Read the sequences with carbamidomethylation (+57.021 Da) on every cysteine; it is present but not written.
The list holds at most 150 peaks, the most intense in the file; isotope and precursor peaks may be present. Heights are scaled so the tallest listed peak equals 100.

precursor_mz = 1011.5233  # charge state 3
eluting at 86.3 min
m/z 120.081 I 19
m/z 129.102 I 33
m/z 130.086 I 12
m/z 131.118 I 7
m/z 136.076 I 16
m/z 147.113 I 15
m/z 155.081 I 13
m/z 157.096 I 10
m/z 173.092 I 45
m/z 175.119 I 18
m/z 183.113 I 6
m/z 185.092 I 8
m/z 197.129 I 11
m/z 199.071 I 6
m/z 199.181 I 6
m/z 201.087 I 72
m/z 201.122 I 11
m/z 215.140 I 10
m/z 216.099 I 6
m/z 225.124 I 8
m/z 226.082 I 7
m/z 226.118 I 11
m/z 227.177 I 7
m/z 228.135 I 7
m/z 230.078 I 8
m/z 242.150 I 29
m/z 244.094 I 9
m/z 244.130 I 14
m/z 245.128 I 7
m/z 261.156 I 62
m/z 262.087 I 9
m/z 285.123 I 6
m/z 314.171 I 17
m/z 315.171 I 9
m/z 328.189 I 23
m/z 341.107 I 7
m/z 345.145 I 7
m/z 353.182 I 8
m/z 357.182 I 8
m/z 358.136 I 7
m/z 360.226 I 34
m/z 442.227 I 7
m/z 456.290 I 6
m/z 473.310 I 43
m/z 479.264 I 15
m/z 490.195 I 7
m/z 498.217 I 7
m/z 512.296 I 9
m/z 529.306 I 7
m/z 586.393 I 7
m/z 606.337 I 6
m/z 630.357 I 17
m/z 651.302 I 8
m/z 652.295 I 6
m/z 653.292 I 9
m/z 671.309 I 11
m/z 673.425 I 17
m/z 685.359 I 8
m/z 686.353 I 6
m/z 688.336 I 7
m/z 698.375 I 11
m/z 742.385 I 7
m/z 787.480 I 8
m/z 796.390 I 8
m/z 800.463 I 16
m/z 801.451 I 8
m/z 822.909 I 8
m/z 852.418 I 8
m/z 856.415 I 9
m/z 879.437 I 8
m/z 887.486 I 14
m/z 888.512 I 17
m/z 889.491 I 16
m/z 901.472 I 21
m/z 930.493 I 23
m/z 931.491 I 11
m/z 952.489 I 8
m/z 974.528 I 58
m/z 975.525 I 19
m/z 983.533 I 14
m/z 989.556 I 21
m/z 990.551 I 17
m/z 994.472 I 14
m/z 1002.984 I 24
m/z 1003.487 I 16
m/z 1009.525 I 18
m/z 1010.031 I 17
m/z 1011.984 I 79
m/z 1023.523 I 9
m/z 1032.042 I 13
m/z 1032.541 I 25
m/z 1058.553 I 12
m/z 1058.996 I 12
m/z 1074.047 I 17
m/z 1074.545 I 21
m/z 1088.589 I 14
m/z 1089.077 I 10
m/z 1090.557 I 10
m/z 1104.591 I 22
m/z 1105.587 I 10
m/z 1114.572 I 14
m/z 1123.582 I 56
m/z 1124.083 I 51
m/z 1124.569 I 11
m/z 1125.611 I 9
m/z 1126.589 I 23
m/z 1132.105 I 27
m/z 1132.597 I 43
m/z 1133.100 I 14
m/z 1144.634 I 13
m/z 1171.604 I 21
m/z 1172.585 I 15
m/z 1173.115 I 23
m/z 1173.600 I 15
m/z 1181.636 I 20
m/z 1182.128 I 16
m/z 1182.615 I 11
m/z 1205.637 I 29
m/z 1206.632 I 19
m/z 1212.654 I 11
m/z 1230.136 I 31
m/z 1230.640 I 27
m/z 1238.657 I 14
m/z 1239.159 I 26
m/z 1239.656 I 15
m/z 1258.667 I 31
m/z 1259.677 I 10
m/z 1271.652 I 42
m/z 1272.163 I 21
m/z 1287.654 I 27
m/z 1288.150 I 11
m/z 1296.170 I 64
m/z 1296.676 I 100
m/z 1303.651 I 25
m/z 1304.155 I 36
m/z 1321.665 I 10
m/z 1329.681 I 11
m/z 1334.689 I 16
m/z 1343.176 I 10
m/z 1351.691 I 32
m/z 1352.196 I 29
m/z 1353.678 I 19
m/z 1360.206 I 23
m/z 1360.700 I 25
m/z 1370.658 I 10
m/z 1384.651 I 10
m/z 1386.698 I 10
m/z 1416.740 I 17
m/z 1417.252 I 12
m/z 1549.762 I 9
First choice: VDLVM[Oxidation]NVVERPSGGFSAGGGISSGITSGPLR - 0.99
Formula: C129H214N38O44S
Calculated mass: 3031.5397 Da
Precursor error: +2.8 ppm
Explained intensity: 27%
Bonds covered: 18 of 30
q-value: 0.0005
Protein: Outer envelope protein 80 (KIW84_057916, A0A9D4X4X6)
Location: 355-385
Species: Pisum sativum
Precursor neutral mass: 3031.548 Da
Order not fixed by the main ion series: V1-L3, P11-F15, G20-I21, G24-I25, S27-L30
Peak annotations:
* 120.081 = imm F
* 175.119 = y1
* 216.099 = int. SAG
* 228.135 = int. GGI
* 328.189 = b3
* 529.306 = y5
* 630.357 = y6
* 671.309 = b6-NH3
* 688.336 = b6
* 800.463 = y8
* 852.418 = b16++
* 879.437 = b17-NH3++
* 887.486 = y9
* 974.528 = y10
* 975.525 = y10 iso1
* 1009.525 = y22++
* 1010.031 = y22++ iso1
* 1074.047 = y23++
* 1074.545 = y23++ iso1
* 1114.572 = y24-H2O++
* 1123.582 = y24++
* 1124.083 = y24++ iso1
* 1144.634 = y12
* 1171.604 = b10
* 1173.115 = y25++
* 1230.136 = y26++
* 1230.640 = y26++ iso1
* 1258.667 = y14
* 1259.677 = y14 iso1
* 1271.652 = y27-CH4SO++
* 1272.163 = y27-CH4SO++ iso1
* 1303.651 = y27++
* 1304.155 = y27++ iso1
* 1416.740 = y16
Another precursor seems to contribute: AEIQNNVSLRPFITNETDTTNSILVNK, charge 3, m/z 1011.19; its peaks: y1 147.113, b2 201.087, y2 261.156, b3 314.171, y3 360.226, b4 442.227, y4 473.310, y5 586.393, y6 673.425, b8 856.415, y8 888.512, y9 989.556, y10 1104.591, y11 1205.637, y14 1549.762

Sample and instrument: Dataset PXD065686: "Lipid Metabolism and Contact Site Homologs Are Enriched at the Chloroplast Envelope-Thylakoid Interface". Organism: Lathyrus oleraceus. Protein cleavage by trypsin. MS/MS acquired on Orbitrap Eclipse.